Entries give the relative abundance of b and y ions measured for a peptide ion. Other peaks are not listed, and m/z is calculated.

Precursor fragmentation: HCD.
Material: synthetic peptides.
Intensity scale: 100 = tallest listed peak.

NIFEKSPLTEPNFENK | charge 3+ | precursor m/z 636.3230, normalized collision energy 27
#1 147.113 : 14 <y1>
#2 228.134 : 40 <b2>
#3 261.156 : 10 <y2>
#4 374.685 : 38 <y6++>
#5 390.198 : 5 <y3>
#6 408.716 : 1 <b7++>
#7 504.245 : 2 <b4>
#8 515.782 : 1 <b9++>
#9 537.267 : 6 <y4>
#10 580.303 : 2 <b10++>
#11 594.798 : 4 <y10++>
#12 651.310 : 7 <y5>
#13 702.362 : 18 <y12++>
#14 719.372 : 8 <b6>
#15 748.362 : 89 <y6>
#16 759.385 : 2 <b13++>
#17 766.883 : 12 <y13++>
#18 840.417 : 100 <y14++>
#19 877.405 : 12 <y7>
#20 896.959 : 3 <y15++>
#21 929.509 : 6 <b8>
#22 978.453 : 21 <y8>
#23 1030.557 : 1 <b9>
#24 1091.537 : 2 <y9>
#25 1159.599 : 5 <b10>
#26 1188.589 : 22 <y10>
#27 1275.622 : 10 <y11>
#28 1403.717 : 1 <y12>

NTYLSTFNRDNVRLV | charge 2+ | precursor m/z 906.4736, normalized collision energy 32
#1 216.098 : 56 <b2>
#2 231.170 : 8 <y2>
#3 379.161 : 58 <b3>
#4 387.271 : 13 <y3>
#5 486.340 : 10 <y4>
#6 492.245 : 16 <b4>
#7 566.815 : 8 <y9++>
#8 579.277 : 7 <b5>
#9 600.383 : 100 <y5>
#10 617.339 : 8 <y10++>
#11 715.410 : 14 <y6>
#12 717.397 : 12 <y12++>
#13 791.392 : 88 <b13++>
#14 798.928 : 13 <y13++>
#15 847.934 : 28 <b14++>
#16 849.452 : 7 <y14++>
#17 1097.537 : 5 <b9>
#18 1212.564 : 57 <b10>
#19 1320.702 : 5 <y11>
#20 1326.607 : 6 <b11>

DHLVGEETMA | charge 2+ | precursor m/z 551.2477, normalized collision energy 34
#1 221.095 : 42 <y2>
#2 253.093 : 70 <b2>
#3 366.177 : 100 <b3>
#4 441.204 : 16 <b8++>
#5 465.246 : 66 <b4>
#6 522.267 : 18 <b5>
#7 651.310 : 61 <b6>
#8 780.352 : 61 <b7>
#9 881.400 : 42 <b8>
#10 1012.440 : 49 <b9>

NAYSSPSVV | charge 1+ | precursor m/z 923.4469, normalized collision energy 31
#1 186.087 : 36 <b2>
#2 217.155 : 17 <y2>
#3 304.187 : 4 <y3>
#4 349.151 : 65 <b3>
#5 401.239 : 100 <y4>
#6 436.183 : 7 <b4>
#7 488.271 : 16 <y5>
#8 523.215 : 5 <b5>

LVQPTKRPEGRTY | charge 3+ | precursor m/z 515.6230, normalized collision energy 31
#1 182.081 : 2 <y1>
#2 213.160 : 12 <b2>
#3 283.129 : 1 <y2>
#4 341.218 : 5 <b3>
#5 361.677 : 1 <y6++>
#6 412.261 : 1 <b7++>
#7 439.230 : 51 <y3>
#8 496.251 : 2 <y4>
#9 503.775 : 2 <y8++>
#10 554.299 : 3 <y9++>
#11 602.825 : 100 <y10++>
#12 625.294 : 1 <y5>
#13 666.855 : 56 <y11++>
#14 716.389 : 11 <y12++>
#15 722.347 : 2 <y6>

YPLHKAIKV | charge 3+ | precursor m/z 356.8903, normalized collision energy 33
#1 118.086 : 32 <y1>
#2 246.181 : 100 <y2>
#3 279.702 : 3 <y5++>
#4 348.232 : 48 <y6++>
#5 359.265 : 13 <y3>
#6 404.774 : 34 <y7++>
#7 430.302 : 42 <y4>
#8 453.300 : 36 <y8++>
#9 476.292 : 39 <b8++>
#10 511.266 : 5 <b4>
#11 558.397 : 59 <y5>
#12 695.456 : 61 <y6>
#13 808.540 : 20 <y7>

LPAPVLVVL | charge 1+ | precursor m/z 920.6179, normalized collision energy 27
#1 211.144 : 5 <b2>
#2 231.170 : 2 <y2>
#3 282.181 : 6 <b3>
#4 330.239 : 1 <y3>
#5 379.234 : 4 <b4>
#6 443.323 : 2 <y4>
#7 478.302 : 60 <b5>
#8 591.386 : 53 <b6>
#9 639.444 : 37 <y6>
#10 690.455 : 100 <b7>
#11 710.481 : 4 <y7>
#12 789.523 : 63 <b8>
#13 807.534 : 8 <y8>

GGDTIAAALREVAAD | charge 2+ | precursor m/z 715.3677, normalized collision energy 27
#1 115.050 : 1 <b2>
#2 134.045 : 8 <y1>
#3 205.082 : 28 <y2>
#4 230.077 : 6 <b3>
#5 276.119 : 19 <y3>
#6 331.125 : 33 <b4>
#7 375.187 : 2 <y4>
#8 444.209 : 25 <b5>
#9 463.756 : 5 <b10++>
#10 504.230 : 2 <y5>
#11 515.246 : 15 <b6>
#12 528.278 : 15 <b11++>
#13 577.812 : 13 <b12++>
#14 586.283 : 10 <b7>
#15 613.330 : 15 <b13++>
#16 648.849 : 4 <b14++>
#17 657.320 : 8 <b8>
#18 660.331 : 20 <y6>
#19 770.404 : 4 <b9>
#20 773.415 : 24 <y7>
#21 844.452 : 36 <y8>
#22 915.489 : 51 <y9>
#23 926.505 : 9 <b10>
#24 986.527 : 100 <y10>
#25 1055.548 : 16 <b11>
#26 1099.611 : 12 <y11>
#27 1154.616 : 31 <b12>
#28 1200.658 : 1 <y12>
#29 1225.654 : 18 <b13>

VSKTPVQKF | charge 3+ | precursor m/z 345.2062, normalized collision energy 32
#1 166.086 : 33 <y1>
#2 187.108 : 7 <b2>
#3 294.181 : 100 <y2>
#4 309.684 : 16 <y5++>
#5 315.203 : 21 <b3>
#6 416.250 : 22 <b4>
#7 422.240 : 48 <y3>
#8 467.771 : 7 <y8++>
#9 513.303 : 12 <b5>
#10 521.308 : 22 <y4>
#11 618.361 : 100 <y5>
#12 719.409 : 54 <y6>

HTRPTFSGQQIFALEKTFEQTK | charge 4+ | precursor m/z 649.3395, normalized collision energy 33
#1 147.113 : 26 <y1>
#2 248.160 : 13 <y2>
#3 376.219 : 8 <y3>
#4 414.212 : 6 <b7++>
#5 418.551 : 4 <b11+++>
#6 441.240 : 10 <y7++>
#7 442.722 : 7 <b8++>
#8 505.262 : 10 <y4>
#9 505.761 : 6 <y8++>
#10 506.752 : 33 <b9++>
#11 570.781 : 100 <b10++>
#12 597.822 : 8 <y10++>
#13 627.323 : 52 <b11++>
#14 652.330 : 19 <y5>
#15 671.356 : 14 <y11++>
#16 700.857 : 22 <b12++>
#17 736.376 : 35 <b13++>
#18 740.380 : 7 <b19+++>
#19 740.384 : 7 <b6>
#20 753.378 : 36 <y6>
#21 792.918 : 6 <b14++>
#22 819.764 : 6 <y21+++>
#23 857.439 : 11 <b15++>
#24 881.473 : 27 <y7>
#25 884.467 : 10 <y15++>
#26 1010.515 : 18 <y8>
#27 1012.496 : 10 <b9>
#28 1123.599 : 10 <y9>
#29 1194.636 : 7 <y10>
#30 1341.705 : 6 <y11>

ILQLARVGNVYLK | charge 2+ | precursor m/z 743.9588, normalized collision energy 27
#1 147.113 : 63 <y1>
#2 227.175 : 21 <b2>
#3 260.197 : 69 <y2>
#4 355.234 : 33 <b3>
#5 423.260 : 45 <y3>
#6 468.318 : 5 <b4>
#7 483.298 : 29 <b9++>
#8 522.329 : 7 <y4>
#9 532.832 : 67 <b10++>
#10 539.355 : 5 <b5>
#11 614.364 : 30 <b11++>
#12 630.875 : 58 <y11++>
#13 636.372 : 3 <y5>
#14 670.906 : 10 <b12++>
#15 687.417 : 40 <y12++>
#16 693.393 : 19 <y6>
#17 695.456 : 14 <b6>
#18 792.461 : 12 <y7>
#19 794.525 : 16 <b7>
#20 851.546 : 7 <b8>
#21 948.562 : 12 <y8>
#22 965.589 : 30 <b9>
#23 1019.600 : 19 <y9>
#24 1064.657 : 86 <b10>
#25 1132.684 : 20 <y10>
#26 1227.721 : 100 <b11>
#27 1260.742 : 23 <y11>
#28 1340.805 : 66 <b12>

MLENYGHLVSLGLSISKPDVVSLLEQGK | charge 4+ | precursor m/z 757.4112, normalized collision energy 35
#1 147.113 : 22 <y1>
#2 204.134 : 42 <y2>
#3 245.132 : 59 <b2>
#4 332.193 : 39 <y3>
#5 344.205 : 8 <y6++>
#6 374.174 : 10 <b3>
#7 461.235 : 45 <y4>
#8 479.726 : 10 <b8++>
#9 574.320 : 48 <y5>
#10 592.830 : 5 <y11++>
#11 656.877 : 9 <y12++>
#12 657.377 : 14 <y19+++>
#13 687.404 : 18 <y6>
#14 700.393 : 6 <y13++>
#15 756.935 : 4 <y14++>
#16 774.436 : 61 <y7>
#17 800.451 : 13 <y15++>
#18 845.361 : 15 <b7>
#19 873.504 : 22 <y8>
#20 885.504 : 16 <y17++>
#21 972.572 : 14 <y9>
#22 985.562 : 7 <y19++>
#23 1057.514 : 11 <b9>
#24 1087.599 : 6 <y10>
#25 1184.652 : 100 <y11>
#26 1314.651 : 10 <b12>
#27 1399.779 : 15 <y13>
#28 1512.863 : 5 <y14>
#29 1599.895 : 5 <y15>

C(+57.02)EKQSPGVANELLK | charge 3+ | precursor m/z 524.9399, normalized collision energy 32
#1 147.113 : 22 <y1>
#2 187.144 : 1 <y3++>
#3 260.197 : 15 <y2>
#4 290.081 : 12 <b2>
#5 317.137 : 4 <b5++>
#6 365.663 : 5 <b6++>
#7 373.281 : 10 <y3>
#8 394.174 : 11 <b7++>
#9 418.175 : 4 <b3>
#10 443.708 : 6 <b8++>
#11 470.777 : 39 <y9++>
#12 479.227 : 2 <b9++>
#13 502.324 : 7 <y4>
#14 546.234 : 10 <b4>
#15 600.769 : 5 <b11++>
#16 616.366 : 30 <y5>
#17 633.266 : 35 <b5>
#18 687.404 : 100 <y6>
#19 786.472 : 23 <y7>
#20 787.340 : 34 <b7>
#21 843.493 : 50 <y8>
#22 886.409 : 5 <b8>
#23 940.546 : 15 <y9>